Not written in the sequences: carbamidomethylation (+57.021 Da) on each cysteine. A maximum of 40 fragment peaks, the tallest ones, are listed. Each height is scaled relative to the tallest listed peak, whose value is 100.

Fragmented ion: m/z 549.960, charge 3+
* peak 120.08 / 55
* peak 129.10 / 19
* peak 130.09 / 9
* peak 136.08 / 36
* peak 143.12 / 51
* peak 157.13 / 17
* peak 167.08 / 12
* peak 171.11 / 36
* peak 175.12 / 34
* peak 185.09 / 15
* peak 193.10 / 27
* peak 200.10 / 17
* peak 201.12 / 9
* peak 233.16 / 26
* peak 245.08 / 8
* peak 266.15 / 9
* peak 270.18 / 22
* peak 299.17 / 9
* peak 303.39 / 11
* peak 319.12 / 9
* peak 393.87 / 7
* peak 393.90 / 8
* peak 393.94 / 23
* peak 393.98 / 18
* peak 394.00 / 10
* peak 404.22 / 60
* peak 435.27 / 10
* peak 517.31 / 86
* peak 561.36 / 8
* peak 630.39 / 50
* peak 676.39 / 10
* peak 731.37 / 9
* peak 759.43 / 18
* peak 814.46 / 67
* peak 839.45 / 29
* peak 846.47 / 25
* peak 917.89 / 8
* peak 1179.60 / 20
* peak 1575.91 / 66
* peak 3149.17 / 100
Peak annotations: 175.12 -> y1 | 404.22 -> y3 | 517.31 -> y4 | 630.39 -> y5 | 759.43 -> y6 | 846.47 -> y7 | 1179.60 -> y10 | 171.11 -> b2 | 270.18 -> b3 | 731.37 -> b7 | 143.12 -> a2 | 200.10 -> int(AQ) | 299.17 -> int(VAQ) | 120.08 -> imm F
Putative peptide: AVVAQFDASELITQR
Conf.: very high, 99%
Modifications: none; Chemical formula: C72H118N20O24; Calculated mass: 1646.8628 Da; Backbone bonds with an ion: 10 of 14; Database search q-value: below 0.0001; Order not fixed by the main ion series: A1-V2, A4-Q5, F6-D7, T13-Q14

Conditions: The sample was sourced from Schistosoma mansoni. Experimental condition: material: esophageal fragment of adult worm; time: adult, 45 days after mouse infection. The sample was digested using trypsin. Data were collected on Q Exactive HF.